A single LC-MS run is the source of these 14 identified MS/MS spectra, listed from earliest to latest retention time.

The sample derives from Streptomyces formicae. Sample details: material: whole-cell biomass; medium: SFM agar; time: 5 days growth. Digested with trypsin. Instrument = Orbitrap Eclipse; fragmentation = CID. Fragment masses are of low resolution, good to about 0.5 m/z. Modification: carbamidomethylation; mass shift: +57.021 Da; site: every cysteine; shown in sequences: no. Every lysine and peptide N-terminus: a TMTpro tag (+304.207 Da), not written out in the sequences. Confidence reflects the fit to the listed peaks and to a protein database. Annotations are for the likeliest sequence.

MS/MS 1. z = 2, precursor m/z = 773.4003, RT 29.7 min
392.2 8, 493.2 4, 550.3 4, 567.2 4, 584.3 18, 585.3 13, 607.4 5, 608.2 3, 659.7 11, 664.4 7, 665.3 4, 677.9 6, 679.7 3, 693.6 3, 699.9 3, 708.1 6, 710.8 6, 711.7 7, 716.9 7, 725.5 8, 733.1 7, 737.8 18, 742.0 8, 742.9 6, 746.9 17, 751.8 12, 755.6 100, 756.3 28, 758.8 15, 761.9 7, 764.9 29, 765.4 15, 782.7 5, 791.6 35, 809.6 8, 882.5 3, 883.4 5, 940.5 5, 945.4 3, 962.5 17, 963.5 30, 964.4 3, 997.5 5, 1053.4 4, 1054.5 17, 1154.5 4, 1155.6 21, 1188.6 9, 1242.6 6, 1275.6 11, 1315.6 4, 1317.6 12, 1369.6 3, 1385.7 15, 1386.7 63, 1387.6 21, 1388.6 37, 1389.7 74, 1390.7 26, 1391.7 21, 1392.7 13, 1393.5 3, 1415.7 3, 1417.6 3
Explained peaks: 584.3 = y5, 882.5 = y8 +PSN, 1053.4 = y11 +GGG, 1154.5 = y12 +T, 392.2 = b1 +S, 493.2 = b2 +T, 550.3 = b3 +G, 607.4 = b4 +G, 664.4 = b5 +G, 962.5 = b8 +PSN, 567.2 = y5-NH3, 945.4 = b8-NH3, 665.3 = b5 isotope
Interpretation: STGGGPSNPQSPR (prob. 90%)
Mods: only the fixed ones
Formula: C57[13C]7H105N19[15N]2O23
Theoretical neutral mass: 1544.7868 Da

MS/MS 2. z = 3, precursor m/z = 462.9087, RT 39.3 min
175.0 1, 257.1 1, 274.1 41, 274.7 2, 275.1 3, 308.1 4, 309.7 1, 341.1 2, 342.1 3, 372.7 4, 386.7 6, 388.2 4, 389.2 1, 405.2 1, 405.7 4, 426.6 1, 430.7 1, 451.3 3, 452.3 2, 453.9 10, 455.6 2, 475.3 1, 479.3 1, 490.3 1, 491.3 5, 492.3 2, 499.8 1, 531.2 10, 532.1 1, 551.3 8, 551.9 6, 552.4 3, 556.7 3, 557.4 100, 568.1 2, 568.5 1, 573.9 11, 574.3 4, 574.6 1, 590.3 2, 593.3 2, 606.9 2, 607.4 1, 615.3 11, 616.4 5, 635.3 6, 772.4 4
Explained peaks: 274.1 = y2 +VR, 615.3 = y5 +PED, 308.1 = y5++, 635.3 = b3 +GLC, 772.4 = b4 +H, 386.7 = b4++, 557.4 = b7++ +PED, 616.4 = y5 isotope
Interpretation: GLCHPEDVR (prob. 99%)
Mods: only the fixed ones
Formula: C52[13C]7H96N16[15N]2O18S
Theoretical neutral mass: 1385.7046 Da

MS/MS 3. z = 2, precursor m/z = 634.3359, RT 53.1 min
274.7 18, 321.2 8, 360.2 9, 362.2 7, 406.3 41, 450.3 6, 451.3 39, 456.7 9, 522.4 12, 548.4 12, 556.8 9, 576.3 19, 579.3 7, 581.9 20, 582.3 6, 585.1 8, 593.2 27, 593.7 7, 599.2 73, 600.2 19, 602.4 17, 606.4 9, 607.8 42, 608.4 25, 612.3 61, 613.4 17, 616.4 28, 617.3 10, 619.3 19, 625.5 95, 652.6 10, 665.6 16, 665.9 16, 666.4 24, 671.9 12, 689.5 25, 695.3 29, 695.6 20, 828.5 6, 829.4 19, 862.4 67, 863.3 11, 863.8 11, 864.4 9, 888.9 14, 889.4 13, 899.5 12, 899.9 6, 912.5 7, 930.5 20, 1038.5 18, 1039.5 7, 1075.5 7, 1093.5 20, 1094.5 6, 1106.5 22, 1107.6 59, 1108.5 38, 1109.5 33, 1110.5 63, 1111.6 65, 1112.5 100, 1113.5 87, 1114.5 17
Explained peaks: 602.4 = y4, 862.4 = y6 +PY, 406.3 = b1 +T, 666.4 = b3 +PY, 829.4 = b4 +Y, 930.5 = b5 +T, 1093.5 = b6 +Y, 321.2 = y2-NH3, 912.5 = b5-H2O, 1075.5 = b6-H2O, 625.5 = prec-H2O++, 863.3 = y6 isotope, 1094.5 = b6 isotope
Interpretation: TPYYTYR (prob. 95%)
Mods: only the fixed ones
Formula: C54[13C]7H87N11[15N]2O16
Theoretical neutral mass: 1266.6569 Da

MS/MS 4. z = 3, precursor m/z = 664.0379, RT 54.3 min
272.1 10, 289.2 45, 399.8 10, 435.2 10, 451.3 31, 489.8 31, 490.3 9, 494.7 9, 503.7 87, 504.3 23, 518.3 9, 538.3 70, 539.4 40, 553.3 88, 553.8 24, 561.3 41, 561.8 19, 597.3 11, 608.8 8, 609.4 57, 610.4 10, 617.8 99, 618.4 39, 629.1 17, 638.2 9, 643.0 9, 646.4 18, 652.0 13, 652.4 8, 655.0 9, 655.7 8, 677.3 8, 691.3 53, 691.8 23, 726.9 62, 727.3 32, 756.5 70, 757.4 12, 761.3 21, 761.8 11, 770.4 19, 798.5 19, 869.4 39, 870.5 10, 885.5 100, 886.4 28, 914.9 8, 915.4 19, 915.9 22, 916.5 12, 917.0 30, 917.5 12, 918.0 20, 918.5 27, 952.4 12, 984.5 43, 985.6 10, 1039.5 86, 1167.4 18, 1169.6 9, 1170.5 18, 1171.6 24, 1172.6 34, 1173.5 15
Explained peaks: 451.3 = y1 +K, 538.3 = y2 +S, 609.4 = y3 +A, 756.5 = y4 +F, 885.5 = y5 +E, 984.5 = y6 +V, 561.3 = y7++ +H, 597.3 = y8++ +A, 798.5 = b4, 399.8 = b4++, 869.4 = b5 +A, 435.2 = b5++, 503.7 = b6++ +H, 553.3 = b7++ +V, 617.8 = b8++ +E, 691.3 = b9++ +F, 726.9 = b10++ +A, 608.8 = b8-H2O++, 761.3 = b11-H2O++, 518.3 = a2, 610.4 = y3 isotope, 757.4 = y4 isotope, 870.5 = b5 isotope, 886.4 = y5 isotope, 985.6 = y6 isotope
Interpretation: QLDHAHVEFASK (prob. 99%)
Mods: only the fixed ones
Formula: C77[13C]14H142N20[15N]4O25
Theoretical neutral mass: 1989.0929 Da

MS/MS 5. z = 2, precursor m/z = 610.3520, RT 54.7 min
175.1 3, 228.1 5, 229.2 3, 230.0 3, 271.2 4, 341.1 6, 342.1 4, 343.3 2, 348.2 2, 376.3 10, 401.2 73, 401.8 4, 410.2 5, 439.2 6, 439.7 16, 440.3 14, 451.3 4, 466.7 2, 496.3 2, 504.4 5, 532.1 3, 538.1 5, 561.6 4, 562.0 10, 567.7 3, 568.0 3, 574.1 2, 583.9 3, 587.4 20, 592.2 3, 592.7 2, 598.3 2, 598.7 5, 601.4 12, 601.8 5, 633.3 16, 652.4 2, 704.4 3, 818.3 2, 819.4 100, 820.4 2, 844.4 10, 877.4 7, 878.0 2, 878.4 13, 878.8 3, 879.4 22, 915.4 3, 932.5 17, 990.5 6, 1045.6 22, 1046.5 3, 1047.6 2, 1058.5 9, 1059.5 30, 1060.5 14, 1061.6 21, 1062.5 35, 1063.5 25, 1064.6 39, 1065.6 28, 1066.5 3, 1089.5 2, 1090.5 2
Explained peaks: 175.1 = y1 +R, 401.2 = y3 +LL, 587.4 = y5 +AD, 844.4 = y7 +QE, 376.3 = b1 +A, 504.4 = b2 +Q, 633.3 = b3 +E, 704.4 = b4 +A, 819.4 = b5 +D, 932.5 = b6 +L, 1045.6 = b7 +L, 271.2 = y2-NH3, 915.4 = b6-NH3, 348.2 = a1, 601.4 = prec-H2O++, 820.4 = b5 isotope, 1046.5 = b7 isotope
Interpretation: AQEADLLR (prob. 99%)
Mods: only the fixed ones
Formula: C46[13C]7H91N13[15N]2O17
Theoretical neutral mass: 1218.6893 Da

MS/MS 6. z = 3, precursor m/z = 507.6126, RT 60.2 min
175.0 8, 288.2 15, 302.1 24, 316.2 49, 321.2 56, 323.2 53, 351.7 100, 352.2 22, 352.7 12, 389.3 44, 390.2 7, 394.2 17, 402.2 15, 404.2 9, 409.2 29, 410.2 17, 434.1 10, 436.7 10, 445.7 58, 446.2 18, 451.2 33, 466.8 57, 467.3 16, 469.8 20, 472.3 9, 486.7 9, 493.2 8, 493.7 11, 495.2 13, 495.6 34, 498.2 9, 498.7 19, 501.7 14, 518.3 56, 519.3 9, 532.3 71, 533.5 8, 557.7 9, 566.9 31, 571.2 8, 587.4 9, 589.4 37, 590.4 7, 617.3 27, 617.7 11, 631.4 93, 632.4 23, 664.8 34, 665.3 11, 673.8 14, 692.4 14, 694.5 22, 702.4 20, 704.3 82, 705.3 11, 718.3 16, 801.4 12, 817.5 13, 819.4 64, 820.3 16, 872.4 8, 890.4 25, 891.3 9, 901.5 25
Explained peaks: 175.0 = y1 +R, 288.2 = y2 +L, 389.3 = y3 +T, 518.3 = y4 +E, 589.4 = y5 +A, 704.3 = y6 +D, 819.4 = y7 +D, 890.4 = y8 +A, 445.7 = y8++, 495.6 = y9++ +V, 404.2 = b1 +V, 532.3 = b3 +GA, 631.4 = b4 +V, 702.4 = b5 +A, 817.5 = b6 +D, 409.2 = b6++, 466.8 = b7++ +D, 566.9 = b9++ +AE, 617.3 = b10++ +T, 673.8 = b11++ +L, 872.4 = y8-H2O, 664.8 = b11-H2O++, 390.2 = y3 isotope, 519.3 = y4 isotope, 533.5 = b3 isotope, 590.4 = y5 isotope, 632.4 = b4 isotope, 705.3 = y6 isotope, 820.3 = y7 isotope, 891.3 = y8 isotope
Interpretation: VGAVADDAETLR (prob. 99%)
Mods: only the fixed ones
Formula: C58[13C]7H110N16[15N]2O23
Theoretical neutral mass: 1519.8167 Da

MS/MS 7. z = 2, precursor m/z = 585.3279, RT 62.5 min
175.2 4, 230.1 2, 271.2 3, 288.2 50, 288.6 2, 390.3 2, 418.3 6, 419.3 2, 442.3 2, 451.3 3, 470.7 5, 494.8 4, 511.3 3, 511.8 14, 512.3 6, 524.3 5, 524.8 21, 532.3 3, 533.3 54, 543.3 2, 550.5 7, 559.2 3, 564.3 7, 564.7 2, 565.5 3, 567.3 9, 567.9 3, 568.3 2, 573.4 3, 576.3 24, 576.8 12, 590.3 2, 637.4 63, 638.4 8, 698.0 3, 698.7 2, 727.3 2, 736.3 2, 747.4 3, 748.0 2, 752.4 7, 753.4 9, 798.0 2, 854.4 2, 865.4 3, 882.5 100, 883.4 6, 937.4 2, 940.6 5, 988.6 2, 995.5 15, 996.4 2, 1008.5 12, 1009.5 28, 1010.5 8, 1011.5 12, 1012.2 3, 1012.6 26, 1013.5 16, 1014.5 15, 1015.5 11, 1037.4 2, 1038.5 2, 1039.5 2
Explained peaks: 175.2 = y1 +R, 288.2 = y2 +I, 637.4 = y5 +GYE, 752.4 = y6 +D, 418.3 = b1 +L, 533.3 = b2 +D, 590.3 = b3 +G, 753.4 = b4 +Y, 882.5 = b5 +E, 995.5 = b6 +I, 271.2 = y2-NH3, 573.4 = b3-NH3, 390.3 = a1, 576.3 = prec-H2O++, 419.3 = b1 isotope, 638.4 = y5 isotope, 883.4 = b5 isotope, 996.4 = b6 isotope
Interpretation: LDGYEIR (prob. 95%)
Mods: only the fixed ones
Formula: C46[13C]7H85N11[15N]2O16
Theoretical neutral mass: 1168.6413 Da

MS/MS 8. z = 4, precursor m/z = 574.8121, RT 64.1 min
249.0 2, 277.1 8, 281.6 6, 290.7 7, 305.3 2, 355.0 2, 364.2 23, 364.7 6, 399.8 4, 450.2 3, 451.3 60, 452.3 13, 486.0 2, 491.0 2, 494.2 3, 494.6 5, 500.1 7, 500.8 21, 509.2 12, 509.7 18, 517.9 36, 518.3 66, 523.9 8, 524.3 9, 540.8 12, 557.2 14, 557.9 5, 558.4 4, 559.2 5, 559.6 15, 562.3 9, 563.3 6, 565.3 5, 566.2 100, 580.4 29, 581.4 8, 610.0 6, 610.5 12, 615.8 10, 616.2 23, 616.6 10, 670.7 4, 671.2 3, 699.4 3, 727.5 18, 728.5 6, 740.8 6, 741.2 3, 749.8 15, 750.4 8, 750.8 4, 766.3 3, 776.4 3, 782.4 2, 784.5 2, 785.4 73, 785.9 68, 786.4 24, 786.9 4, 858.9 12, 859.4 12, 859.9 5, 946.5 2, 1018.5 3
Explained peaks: 451.3 = y1 +K, 580.4 = y2 +E, 290.7 = y2++, 727.5 = y3 +F, 364.2 = y3++, 399.8 = y4++ +A, 450.2 = y5++ +T, 540.8 = b6++, 699.4 = b9++ +PYG, 749.8 = b10++ +T, 785.4 = b11++ +A, 858.9 = b12++ +F, 562.3 = y2-H2O, 452.3 = y1 isotope, 581.4 = y2 isotope, 728.5 = y3 isotope
Interpretation: QRYDNVPYGTAFEK (prob. 99%)
Mods: only the fixed ones
Formula: C92[13C]14H160N22[15N]4O30
Theoretical neutral mass: 2295.2145 Da

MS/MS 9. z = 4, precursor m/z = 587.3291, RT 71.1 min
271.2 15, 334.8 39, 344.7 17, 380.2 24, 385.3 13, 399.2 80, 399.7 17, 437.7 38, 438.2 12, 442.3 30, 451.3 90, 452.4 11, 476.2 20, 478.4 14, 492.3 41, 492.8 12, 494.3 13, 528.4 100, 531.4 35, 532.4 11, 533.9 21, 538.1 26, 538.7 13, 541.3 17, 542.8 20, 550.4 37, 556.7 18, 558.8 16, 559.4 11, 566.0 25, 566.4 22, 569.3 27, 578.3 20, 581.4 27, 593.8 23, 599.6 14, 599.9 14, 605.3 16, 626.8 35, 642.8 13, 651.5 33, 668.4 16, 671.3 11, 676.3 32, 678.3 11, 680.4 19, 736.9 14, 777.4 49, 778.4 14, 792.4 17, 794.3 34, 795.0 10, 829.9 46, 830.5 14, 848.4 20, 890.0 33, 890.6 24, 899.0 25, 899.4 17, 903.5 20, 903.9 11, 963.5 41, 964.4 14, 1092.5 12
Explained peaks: 451.3 = y1 +K, 550.4 = y2 +V, 651.5 = y3 +T, 680.4 = y9++, 736.9 = y10++ +I, 794.3 = y11++ +D, 829.9 = y12++ +A, 903.5 = y13++ +F, 442.3 = b1 +H, 541.3 = b2 +V, 271.2 = b2++, 344.7 = b3++ +F, 380.2 = b4++ +A, 437.7 = b5++ +D, 494.3 = b6++ +I, 558.8 = b7++ +E, 792.4 = b11++, 528.4 = b11+++, 848.4 = b12++ +L, 899.0 = b13++ +T, 599.9 = b13+++, 890.0 = b13-H2O++, 452.4 = y1 isotope
Interpretation: HVFADIEAEHELTVK (prob. 99%)
Mods: only the fixed ones
Formula: C94[13C]14H170N22[15N]4O31
Theoretical neutral mass: 2345.2876 Da

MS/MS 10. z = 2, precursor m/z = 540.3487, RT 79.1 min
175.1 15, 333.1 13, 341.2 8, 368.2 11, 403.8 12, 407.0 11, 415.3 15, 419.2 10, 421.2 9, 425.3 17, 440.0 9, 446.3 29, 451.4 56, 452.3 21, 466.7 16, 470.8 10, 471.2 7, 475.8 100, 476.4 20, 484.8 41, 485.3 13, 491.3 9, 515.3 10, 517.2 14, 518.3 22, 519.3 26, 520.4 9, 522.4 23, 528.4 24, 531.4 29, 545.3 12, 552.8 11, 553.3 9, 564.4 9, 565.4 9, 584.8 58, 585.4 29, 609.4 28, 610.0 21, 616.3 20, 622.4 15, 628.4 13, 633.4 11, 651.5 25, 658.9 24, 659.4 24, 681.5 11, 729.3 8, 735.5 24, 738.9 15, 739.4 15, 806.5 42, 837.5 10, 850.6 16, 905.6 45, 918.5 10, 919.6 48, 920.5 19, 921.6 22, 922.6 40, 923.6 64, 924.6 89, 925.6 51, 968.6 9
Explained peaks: 175.1 = y1 +R, 515.3 = y5, 628.4 = y6 +L, 565.4 = b2 +FL, 622.4 = b3 +G, 735.5 = b4 +I, 806.5 = b5 +A, 905.6 = b6 +V, 531.4 = prec-H2O++
Interpretation: FLGIAVR (prob. 90%)
Mods: only the fixed ones
Formula: C45[13C]7H87N11[15N]2O11
Theoretical neutral mass: 1078.6824 Da

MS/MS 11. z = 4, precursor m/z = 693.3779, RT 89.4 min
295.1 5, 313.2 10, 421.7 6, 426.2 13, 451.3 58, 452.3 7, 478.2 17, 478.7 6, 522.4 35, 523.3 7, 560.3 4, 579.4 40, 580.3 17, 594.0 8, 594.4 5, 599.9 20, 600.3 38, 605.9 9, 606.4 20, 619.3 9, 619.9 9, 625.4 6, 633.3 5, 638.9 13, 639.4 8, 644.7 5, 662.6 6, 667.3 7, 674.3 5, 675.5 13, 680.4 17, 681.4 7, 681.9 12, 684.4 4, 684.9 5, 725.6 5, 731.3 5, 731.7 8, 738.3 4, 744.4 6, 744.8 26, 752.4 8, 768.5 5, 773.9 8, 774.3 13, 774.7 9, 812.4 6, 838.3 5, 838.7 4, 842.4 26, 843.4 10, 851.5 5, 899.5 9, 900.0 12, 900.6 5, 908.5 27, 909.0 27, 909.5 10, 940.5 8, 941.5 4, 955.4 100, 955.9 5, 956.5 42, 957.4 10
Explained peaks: 451.3 = y1 +K, 522.4 = y2 +A, 579.4 = y3 +G, 680.4 = y4 +T, 619.3 = y10++, 752.4 = y13++ +LPG, 842.4 = b4, 955.4 = b5 +I, 899.5 = y16-H2O++, 908.5 = y16++ or b14-H2O++, 452.3 = y1 isotope, 523.3 = y2 isotope, 681.4 = y4 isotope, 843.4 = b4 isotope
Interpretation: DCFDIPSQLPGVVTVSATGAK (prob. 99%)
Mods: only the fixed ones
Formula: C110[13C]14H202N26[15N]4O38S
Theoretical neutral mass: 2769.4868 Da

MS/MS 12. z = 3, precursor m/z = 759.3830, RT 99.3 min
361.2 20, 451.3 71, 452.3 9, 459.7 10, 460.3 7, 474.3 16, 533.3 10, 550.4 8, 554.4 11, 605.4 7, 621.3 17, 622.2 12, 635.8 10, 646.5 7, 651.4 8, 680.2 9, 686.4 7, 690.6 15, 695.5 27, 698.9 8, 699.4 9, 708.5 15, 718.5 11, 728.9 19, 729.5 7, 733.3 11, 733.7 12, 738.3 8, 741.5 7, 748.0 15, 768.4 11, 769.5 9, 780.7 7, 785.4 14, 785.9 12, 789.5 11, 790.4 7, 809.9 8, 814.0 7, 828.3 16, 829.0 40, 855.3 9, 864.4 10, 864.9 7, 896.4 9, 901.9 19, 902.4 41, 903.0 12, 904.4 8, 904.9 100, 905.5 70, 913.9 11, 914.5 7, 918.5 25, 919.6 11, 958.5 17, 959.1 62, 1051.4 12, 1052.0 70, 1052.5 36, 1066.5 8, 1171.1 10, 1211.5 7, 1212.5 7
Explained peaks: 361.2 = y2 +WR, 474.3 = y3 +L, 621.3 = y4 +M[Oxidation], 768.4 = y5 +F, 896.4 = y6 +Q, 1211.5 = y9 +GEE, 680.2 = y10++ +F, 605.4 = b3 +AQT, 718.5 = b4 +L, 789.5 = b5 +A, 918.5 = b6 +E, 828.3 = b12++, 901.9 = b13++ +M[Oxidation], 958.5 = b14++ +L, 1052.0 = b15++ +W, 790.4 = b5 isotope, 919.6 = b6 isotope, 1212.5 = y9 isotope
Interpretation: AQTLAEFGEEQFM[Oxidation]LWR (prob. 90%)
Mods: oxidation on M13
Formula: C97[13C]7H155N23[15N]2O30S
Theoretical neutral mass: 2275.1268 Da

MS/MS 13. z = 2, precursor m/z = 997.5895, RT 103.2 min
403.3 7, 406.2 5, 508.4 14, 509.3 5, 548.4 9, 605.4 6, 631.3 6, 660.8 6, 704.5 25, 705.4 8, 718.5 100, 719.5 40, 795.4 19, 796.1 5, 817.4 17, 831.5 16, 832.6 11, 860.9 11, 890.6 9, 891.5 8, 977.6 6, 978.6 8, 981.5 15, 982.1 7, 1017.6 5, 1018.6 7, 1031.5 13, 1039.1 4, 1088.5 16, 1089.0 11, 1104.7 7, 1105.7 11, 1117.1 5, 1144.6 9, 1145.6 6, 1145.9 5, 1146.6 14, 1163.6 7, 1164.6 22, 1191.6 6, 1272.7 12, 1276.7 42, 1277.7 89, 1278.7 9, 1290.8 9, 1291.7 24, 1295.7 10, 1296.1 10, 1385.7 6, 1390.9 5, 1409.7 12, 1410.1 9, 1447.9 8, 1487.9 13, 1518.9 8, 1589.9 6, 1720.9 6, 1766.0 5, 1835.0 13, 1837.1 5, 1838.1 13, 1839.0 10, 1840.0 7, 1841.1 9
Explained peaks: 508.4 = y2 +GK, 718.5 = y4 +PL, 831.5 = y5 +L, 1017.6 = y6 +W, 1104.7 = y7 +S, 1290.8 = y8 +W, 406.2 = b1 +T, 548.4 = b3 +AA, 605.4 = b4 +G, 704.5 = b5 +V, 890.6 = b6 +W, 977.6 = b7 +S, 1163.6 = b8 +W, 1276.7 = b9 +L, 1272.7 = y8-H2O, 705.4 = b5 isotope, 719.5 = y4 isotope, 832.6 = y5 isotope
Interpretation: TAAGVWSWLPLGK (prob. 99%)
Mods: only the fixed ones
Formula: C83[13C]14H150N18[15N]4O22
Theoretical neutral mass: 1993.1646 Da

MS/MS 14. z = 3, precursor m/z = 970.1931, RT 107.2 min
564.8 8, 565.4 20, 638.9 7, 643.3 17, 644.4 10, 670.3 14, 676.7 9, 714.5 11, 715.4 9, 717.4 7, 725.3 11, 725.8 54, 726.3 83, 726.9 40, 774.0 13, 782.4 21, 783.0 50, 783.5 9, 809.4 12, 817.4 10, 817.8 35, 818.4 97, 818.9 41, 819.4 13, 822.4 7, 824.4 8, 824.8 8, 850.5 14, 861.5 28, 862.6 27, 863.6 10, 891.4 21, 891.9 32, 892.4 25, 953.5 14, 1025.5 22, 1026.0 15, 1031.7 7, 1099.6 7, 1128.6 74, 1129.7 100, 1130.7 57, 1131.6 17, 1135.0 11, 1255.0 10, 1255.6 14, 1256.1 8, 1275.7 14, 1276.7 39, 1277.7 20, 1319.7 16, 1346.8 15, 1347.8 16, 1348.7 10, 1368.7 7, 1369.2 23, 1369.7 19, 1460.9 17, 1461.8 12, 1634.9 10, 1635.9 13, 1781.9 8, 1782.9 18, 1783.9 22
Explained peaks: 643.3 = y6, 714.5 = y7 +A, 861.5 = y8 +F, 1031.7 = y10 +GI, 1128.6 = y11 +P, 564.8 = y11++, 1275.7 = y12 +F, 1346.8 = y13 +A, 670.3 = b3 +SDY, 817.8 = b12++, 891.4 = b13++ +F
Interpretation: SDYPNQINNVLAFPGIFAGALQVR (prob. 90%)
Mods: only the fixed ones
Formula: C127[13C]7H207N33[15N]2O37
Theoretical neutral mass: 2907.5568 Da